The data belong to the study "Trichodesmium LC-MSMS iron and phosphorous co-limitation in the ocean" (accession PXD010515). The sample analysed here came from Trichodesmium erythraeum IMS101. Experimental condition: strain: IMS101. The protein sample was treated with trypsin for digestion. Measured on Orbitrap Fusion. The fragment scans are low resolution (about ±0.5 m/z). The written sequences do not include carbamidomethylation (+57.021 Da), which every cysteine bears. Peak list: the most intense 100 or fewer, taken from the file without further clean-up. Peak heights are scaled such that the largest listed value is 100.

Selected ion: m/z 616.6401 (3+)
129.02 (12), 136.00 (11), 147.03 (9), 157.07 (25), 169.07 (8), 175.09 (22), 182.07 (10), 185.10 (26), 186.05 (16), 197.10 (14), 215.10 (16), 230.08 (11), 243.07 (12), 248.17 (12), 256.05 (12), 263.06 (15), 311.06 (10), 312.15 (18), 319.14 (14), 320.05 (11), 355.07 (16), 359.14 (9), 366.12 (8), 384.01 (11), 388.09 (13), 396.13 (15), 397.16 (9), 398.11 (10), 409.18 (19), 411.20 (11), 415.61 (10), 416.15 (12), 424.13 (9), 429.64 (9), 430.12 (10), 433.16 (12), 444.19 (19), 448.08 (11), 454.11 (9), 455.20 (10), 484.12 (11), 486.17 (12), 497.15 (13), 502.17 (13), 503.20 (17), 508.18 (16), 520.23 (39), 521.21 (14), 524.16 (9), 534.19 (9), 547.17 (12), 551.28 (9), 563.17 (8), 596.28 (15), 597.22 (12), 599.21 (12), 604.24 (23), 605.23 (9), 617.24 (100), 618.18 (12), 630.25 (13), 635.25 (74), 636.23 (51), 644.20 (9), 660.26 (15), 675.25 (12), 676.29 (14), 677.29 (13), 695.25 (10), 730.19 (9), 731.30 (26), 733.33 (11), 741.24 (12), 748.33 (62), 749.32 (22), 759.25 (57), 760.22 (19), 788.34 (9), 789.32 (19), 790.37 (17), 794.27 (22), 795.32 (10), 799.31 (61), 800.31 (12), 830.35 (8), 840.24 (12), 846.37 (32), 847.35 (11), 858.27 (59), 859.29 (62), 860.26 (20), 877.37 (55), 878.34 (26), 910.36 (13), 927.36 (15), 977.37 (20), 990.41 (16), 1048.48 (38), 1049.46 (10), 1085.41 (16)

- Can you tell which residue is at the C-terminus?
  That is lysine (K).

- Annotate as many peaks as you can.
  y1 at 147.03; y2 at 248.17; y3 at 319.14; y4 at 433.16; y5 at 520.23; y6 at 635.25; y7 at 748.33; y8 at 877.37; y9 at 990.41; b2 at 263.06; b4 at 448.08; b6 at 644.20; b7 at 759.25; b8 at 858.27; b8^2 at 429.64; b9^2 at 486.17; y1-18 at 129.02; y2-18 at 230.08; y4-17 at 416.15; y5-18 at 502.17; y5-17 at 503.20; b7-18 at 741.24; y7-17 or a7 at 731.30; y5 M+1 at 521.21; y7 M+1 at 749.32; b7 M+1 at 760.22; y8 M+1 at 878.34

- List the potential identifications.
  DM(ox)GKPVDVLEIDSNATK
Chance of being right: 0.99

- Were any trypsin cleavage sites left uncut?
  No site was missed.